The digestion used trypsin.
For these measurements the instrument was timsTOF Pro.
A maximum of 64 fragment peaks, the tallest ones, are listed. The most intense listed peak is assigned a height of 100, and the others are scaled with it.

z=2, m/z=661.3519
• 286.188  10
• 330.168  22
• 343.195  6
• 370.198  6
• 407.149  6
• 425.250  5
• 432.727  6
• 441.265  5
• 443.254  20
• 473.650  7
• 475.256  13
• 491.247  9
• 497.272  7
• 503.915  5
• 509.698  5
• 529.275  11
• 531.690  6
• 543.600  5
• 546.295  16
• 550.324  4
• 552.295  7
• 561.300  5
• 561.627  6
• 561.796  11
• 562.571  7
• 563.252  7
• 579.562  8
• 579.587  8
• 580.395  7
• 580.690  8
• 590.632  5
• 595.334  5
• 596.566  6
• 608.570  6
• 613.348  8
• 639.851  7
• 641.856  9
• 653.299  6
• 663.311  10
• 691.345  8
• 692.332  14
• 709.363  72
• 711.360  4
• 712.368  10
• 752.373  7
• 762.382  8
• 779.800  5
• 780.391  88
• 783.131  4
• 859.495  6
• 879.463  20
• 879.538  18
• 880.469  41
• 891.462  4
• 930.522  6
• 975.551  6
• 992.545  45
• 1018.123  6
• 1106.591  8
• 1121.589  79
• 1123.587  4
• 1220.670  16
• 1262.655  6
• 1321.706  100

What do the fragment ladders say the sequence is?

The precursor's neutral mass is 1320.689 Da, given m/z 661.3519 and charge 2+.

y-ion series, C-terminus onward, starting at 19.018 (water plus a proton):
y? 475.256: +456.238 = an unassigned stretch
y? 546.295: +71.039 = A
y? 709.363: +163.068 = Y
y? 780.391: +71.028 = A
y? 879.463: +99.072 = V
y? 992.545: +113.082 = L/I
y? 1121.589: +129.044 = E
y? 1220.670: +99.081 = V
Difference between MH+ and the last y ion: 101.03 = T

We read the b series from the N-terminus, starting from a proton (1.007):
b? 330.168: +329.161 = an unassigned stretch
b? 443.254: +113.086 = L/I
b? 613.348: +170.094 = a gap, perhaps A + V, or G + L/I

Together the steps give TVELVAYA<gap 456.238>, with each open stretch written as its mass. Any L could be I.

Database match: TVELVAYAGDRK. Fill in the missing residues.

456.238 = GDRK (calculated 456.244)
Total: 1320.704 Da calculated, 1320.689 Da from the precursor.

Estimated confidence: very high
Fragment matches:
y4 475.256
y5 546.295
y6 709.363
y7 780.391
y8 879.463
y9 992.545
y10 1121.589
y10++ 561.300
y11 1220.670
b3 330.168
b4 443.254
b6 613.348
y2-NH3 286.188
y5-NH3 529.275
y6-H2O 691.345
y6-NH3 692.332
y7-H2O 762.382
y10-H2O++ 552.295
b6-H2O 595.334
precursor 1321.706
internal VELV 441.265